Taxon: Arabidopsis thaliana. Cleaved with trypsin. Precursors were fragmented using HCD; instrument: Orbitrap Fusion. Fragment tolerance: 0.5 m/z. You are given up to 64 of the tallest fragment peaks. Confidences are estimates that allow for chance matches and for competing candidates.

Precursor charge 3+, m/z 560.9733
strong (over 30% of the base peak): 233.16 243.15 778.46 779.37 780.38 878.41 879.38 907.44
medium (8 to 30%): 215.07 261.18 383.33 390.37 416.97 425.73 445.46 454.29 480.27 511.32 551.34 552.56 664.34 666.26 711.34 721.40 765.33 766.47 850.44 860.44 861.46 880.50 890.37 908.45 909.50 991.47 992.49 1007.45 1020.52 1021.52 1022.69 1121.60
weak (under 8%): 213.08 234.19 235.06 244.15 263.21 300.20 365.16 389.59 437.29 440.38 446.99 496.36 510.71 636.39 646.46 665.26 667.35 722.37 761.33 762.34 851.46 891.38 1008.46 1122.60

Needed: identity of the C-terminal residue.
R = arginine.

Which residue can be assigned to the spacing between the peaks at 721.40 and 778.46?
Peak-to-peak difference 57.06; matches glycine (G), residue mass 57.02.

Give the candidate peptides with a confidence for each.
FIEGLTLEGPIGHAAR
Posterior probability: 0.99

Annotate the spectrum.
- 233.16: a2
- 243.15: b2-18
- 261.18: b2
- 300.20: y3-17
- 437.29: y4-17
- 445.46: y9-18^2
- 454.29: y4
- 510.71: y10^2
- 511.32: y5
- 646.46: y13^2
- 711.34: y14^2
- 721.40: y7
- 722.37: y7 M+1
- 778.46: y8
- 907.44: y9
- 1020.52: y10
- 1121.60: y11
- 1122.60: y11 M+1

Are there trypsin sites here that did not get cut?
Missed sites: 0.

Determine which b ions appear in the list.
b2.